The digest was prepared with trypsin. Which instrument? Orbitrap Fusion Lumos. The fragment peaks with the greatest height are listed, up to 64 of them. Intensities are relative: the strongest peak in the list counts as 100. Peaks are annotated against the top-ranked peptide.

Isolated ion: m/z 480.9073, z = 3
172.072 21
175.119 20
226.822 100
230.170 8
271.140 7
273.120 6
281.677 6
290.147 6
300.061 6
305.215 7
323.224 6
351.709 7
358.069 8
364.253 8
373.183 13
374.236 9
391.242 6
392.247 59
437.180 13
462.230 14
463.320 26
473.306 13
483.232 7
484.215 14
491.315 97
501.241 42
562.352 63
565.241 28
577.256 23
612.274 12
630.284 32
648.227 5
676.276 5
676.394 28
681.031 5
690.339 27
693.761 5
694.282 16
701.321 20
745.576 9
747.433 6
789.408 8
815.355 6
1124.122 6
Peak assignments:
- 491.315: b2
- 562.352: b3
- 392.247: b1
- 501.241: y4-CH4SO
- 630.284: y5-CH4SO
- 565.241: y4
- 676.394: b4
- 463.320: a2
- 701.321: y6-CH4SO
- 175.119: y1
- 694.282: y5
- 437.180: y3
- 373.183: y3-CH4SO
- 473.306: b2-H2O
- 364.253: a1
- 305.215: cleaved tag
- 747.433: b5
- 290.147: y2
- 273.120: y2-NH3
- 676.276: y5-H2O
Matches:
1. [+304.2071]-SVANAEQM[+15.9949]DR | 99%
Mods: a TMTpro tag on the N-terminus and oxidation on M8; Mass error: +0.1 ppm; Intensity explained: 61%; Bond coverage: 9 of 9; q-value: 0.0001; Stretches of unproven order: none